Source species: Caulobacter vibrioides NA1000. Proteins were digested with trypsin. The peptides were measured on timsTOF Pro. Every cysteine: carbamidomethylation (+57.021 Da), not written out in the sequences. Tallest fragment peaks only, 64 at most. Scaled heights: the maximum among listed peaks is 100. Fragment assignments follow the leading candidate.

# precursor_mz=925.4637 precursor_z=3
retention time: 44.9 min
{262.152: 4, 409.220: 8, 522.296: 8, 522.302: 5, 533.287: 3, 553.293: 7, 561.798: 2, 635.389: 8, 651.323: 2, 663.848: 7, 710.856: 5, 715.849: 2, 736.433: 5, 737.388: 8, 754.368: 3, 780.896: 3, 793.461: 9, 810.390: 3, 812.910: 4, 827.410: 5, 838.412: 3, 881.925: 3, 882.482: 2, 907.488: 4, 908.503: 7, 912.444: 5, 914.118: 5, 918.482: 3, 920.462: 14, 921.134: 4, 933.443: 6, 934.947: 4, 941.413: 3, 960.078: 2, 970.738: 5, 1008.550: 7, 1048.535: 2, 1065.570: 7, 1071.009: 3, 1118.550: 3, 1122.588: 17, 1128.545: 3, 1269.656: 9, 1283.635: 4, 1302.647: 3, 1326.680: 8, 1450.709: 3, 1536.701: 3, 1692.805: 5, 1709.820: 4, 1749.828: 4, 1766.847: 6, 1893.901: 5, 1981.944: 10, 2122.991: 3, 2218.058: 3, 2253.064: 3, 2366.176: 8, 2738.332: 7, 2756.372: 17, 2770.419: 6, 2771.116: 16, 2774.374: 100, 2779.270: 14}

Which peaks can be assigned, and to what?
y(2) +SR (262.152), y(3) +F (409.220), y(4) +I (522.302), y(5) +L (635.389), y(6) +T (736.433), y(7) +G (793.461), y(8) +N (907.488), y(9) +T (1008.550), y(10) +G (1065.570), y(10)(2+) (533.287), y(11) +G (1122.588), y(11)(2+) (561.798), y(12) +F (1269.656), y(13) +G (1326.680), y(13)(2+) (663.848), y(14)(2+) +F (737.388), y(15)(2+) +S (780.896), b(8) (882.482), b(12)(2+) (651.323), b(16) (1709.820), b(17) +G (1766.847), b(19) +TN (1981.944), b(22) +GTL (2253.064), b(23) +I (2366.176), y(10)-17 (1048.535), y(11)-17(2+) (553.293), b(12)-18 (1283.635), b(13)-18(2+) (715.849), b(16)-17 (1692.805), b(17)-17 (1749.828), b(21)-17 (2122.991), b(22)-17(2+) (1118.550), precursor (2774.374)

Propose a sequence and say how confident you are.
{"VDKPLETVMSNSFGFGGTNGTLIFSR": "confident"}